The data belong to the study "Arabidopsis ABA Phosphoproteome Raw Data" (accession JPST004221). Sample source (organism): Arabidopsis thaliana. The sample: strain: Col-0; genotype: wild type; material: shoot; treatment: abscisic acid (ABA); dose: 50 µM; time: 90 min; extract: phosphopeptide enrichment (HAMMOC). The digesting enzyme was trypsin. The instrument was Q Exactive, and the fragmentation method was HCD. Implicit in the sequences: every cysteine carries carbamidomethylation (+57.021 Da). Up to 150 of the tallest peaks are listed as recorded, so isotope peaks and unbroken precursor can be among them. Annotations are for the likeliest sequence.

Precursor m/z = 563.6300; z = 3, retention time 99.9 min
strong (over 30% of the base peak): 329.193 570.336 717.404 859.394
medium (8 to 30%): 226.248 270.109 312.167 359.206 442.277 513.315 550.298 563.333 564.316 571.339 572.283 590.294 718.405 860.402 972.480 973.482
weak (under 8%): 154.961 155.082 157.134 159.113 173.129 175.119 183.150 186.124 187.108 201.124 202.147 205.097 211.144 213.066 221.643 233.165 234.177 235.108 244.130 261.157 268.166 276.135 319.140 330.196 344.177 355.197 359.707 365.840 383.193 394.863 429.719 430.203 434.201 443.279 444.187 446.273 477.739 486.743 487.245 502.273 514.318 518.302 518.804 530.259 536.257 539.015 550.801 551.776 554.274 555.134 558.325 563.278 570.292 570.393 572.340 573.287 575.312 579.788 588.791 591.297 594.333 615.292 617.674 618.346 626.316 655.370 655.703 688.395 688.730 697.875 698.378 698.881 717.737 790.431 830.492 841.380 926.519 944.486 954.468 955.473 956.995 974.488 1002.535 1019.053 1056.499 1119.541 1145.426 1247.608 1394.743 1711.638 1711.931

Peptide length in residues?
16 residues in total.

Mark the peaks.
y6 = 570.336, y3 = 329.193, y7 = 717.404, b8 = 859.394, y6 iso1 = 571.339, b9 = 972.480, b5 = 590.294, internal-PGD = 270.109, y5 = 513.315, y4 = 442.277, b9 iso1 = 973.482, y11^2 = 550.298, y7^2 = 359.206, b5-18 = 572.283, b8 iso1 = 860.402, y7 iso1 = 718.405, y3-17 = 312.167, b9^2 iso1 = 487.245, b9^2 = 486.743, internal-FG = 205.097, y1 = 175.119, b9-18 = 954.468, y3 iso1 = 330.196, y11^2 iso1 = 550.801, y5 iso1 = 514.318, internal-FGA = 276.135, internal-PGDL = 383.193, y7^2 iso1 = 359.707, internal-PGDLF = 530.259, b5 iso1 = 591.297, a9 = 944.486, b2 = 244.130, b12 = 1247.608, b11-18^2 = 579.788, b8-18 = 841.380, b9-18 iso1 = 955.473, y6 iso2 = 572.340, b9 iso2 = 974.488, internal-LPG = 268.166, b8^2 = 430.203, b9-18^2 = 477.739, b10 = 1119.541, y8 = 830.492, b5-18 iso1 = 573.287, y4 iso1 = 443.279, internal-LP = 211.144, internal-PG = 155.082, b11^2 = 588.791, b3 = 434.201, internal-LP-28 = 183.150, y10 = 1002.535, y4^2 = 221.643, b6^2 = 344.177

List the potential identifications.
KDW(kyn)GVPGDLFGALPGR, probability 0.90

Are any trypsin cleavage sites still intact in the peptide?
Yes: after K1 (1 in all).

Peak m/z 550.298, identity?
m/z 550.298: y11^2, the last 11 residues (PGDLFGALPGR), charge 2+.

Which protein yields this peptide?
Peroxiredoxin Q, chloroplastic (PRXQ, Q9LU86), residues 166 to 181 (not unique: other genes encoding it, 2).